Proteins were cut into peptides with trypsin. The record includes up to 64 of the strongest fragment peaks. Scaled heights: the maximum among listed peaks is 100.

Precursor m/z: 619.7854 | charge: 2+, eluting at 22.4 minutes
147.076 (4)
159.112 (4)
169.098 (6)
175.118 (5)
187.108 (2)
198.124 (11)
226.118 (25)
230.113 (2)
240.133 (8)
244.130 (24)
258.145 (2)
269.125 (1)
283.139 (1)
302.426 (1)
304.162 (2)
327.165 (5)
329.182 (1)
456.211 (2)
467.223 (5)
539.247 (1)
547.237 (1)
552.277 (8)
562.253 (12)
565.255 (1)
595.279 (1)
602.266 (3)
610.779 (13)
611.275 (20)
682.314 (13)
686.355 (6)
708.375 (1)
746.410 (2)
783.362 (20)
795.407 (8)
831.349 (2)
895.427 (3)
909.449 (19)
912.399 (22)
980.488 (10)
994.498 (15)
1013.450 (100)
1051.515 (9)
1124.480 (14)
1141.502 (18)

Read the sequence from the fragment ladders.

The precursor is at m/z 619.7854, its charge is 2+, and its neutral mass is 1237.556 Da.

y series, read from the C-terminus, starting from water plus a proton (19.018):
y1 175.118: +156.100 = R
y2 304.162: +129.044 = E
y3 467.223: +163.061 = Y
y4 595.279: +128.056 = Q
y5 682.314: +87.035 = S
y6 783.362: +101.048 = T
y7 912.399: +129.037 = E
y8 1013.450: +101.051 = T
y9 1141.502: +128.052 = Q
Difference between MH+ and the last y ion: 97.06 = P

The b ions, taken from the N-terminus, build up from a proton (1.007):
b2 226.118: +225.111 = perhaps P + Q (order unknown)
b3 327.165: +101.047 = T
b4 456.211: +129.046 = E

Matched to PQTETSQYER, 1237.557 Da calc.

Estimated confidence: 99%
Fragment ions: 175.118: y1, 198.124: a2, 226.118: b2, 230.113: int QT, 304.162: y2, 327.165: b3, 456.211: b4, 467.223: y3, 539.247: b5-H2O, 562.253: y9-H2O++, 595.279: y4, 610.779: prec-H2O++, 611.275: prec-NH3++, 682.314: y5, 783.362: y6, 912.399: y7, 1013.450: y8, 1124.480: y9-NH3, 1141.502: y9